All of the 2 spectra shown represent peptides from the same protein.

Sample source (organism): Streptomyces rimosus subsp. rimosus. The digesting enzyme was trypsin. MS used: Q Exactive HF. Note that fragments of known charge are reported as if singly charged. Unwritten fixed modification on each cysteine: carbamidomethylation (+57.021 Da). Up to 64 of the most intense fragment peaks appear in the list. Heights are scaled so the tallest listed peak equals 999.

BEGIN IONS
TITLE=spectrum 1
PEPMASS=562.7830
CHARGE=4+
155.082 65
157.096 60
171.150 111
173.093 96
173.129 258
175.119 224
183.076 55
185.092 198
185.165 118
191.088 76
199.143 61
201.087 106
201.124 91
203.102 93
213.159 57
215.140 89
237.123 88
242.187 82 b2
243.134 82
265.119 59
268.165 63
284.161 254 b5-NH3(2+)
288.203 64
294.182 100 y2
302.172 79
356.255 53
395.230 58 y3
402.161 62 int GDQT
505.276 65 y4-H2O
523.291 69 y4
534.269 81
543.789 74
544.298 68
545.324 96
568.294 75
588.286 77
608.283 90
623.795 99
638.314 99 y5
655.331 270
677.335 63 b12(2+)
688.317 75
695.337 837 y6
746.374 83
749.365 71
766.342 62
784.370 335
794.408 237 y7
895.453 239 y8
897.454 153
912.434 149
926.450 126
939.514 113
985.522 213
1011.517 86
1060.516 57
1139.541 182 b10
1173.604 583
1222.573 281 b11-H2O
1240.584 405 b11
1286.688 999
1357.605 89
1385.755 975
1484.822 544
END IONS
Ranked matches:
* LKQDVSHTDDTITVGDQTFK | 0.99

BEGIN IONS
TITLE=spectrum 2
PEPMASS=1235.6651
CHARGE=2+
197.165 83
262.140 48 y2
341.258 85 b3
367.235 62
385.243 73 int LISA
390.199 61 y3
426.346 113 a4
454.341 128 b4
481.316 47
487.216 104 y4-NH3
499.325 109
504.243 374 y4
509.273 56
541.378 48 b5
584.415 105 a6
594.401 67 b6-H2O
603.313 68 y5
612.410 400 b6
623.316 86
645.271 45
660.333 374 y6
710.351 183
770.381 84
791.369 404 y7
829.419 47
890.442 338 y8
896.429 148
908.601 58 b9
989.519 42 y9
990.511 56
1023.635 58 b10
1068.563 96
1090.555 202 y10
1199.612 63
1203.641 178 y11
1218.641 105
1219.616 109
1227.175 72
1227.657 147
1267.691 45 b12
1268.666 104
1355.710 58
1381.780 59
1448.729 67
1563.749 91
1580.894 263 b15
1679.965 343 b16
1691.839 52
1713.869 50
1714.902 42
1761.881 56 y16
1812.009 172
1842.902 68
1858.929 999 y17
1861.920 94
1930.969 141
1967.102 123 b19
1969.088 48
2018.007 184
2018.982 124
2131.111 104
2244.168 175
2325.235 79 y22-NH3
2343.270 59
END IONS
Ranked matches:
* KVLISAPAKDEDITVVMGVNQDK | 0.99

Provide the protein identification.
Glyceraldehyde-3-phosphate dehydrogenase 2 (gap2, A0ABY3Z951).

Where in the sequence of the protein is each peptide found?
LKQDVSHTDDTITVGDQTFK (55-74), KVLISAPAKDEDITVVMGVNQDK (117-139).

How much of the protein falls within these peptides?
Covered: 43 of 334 residues = 13%.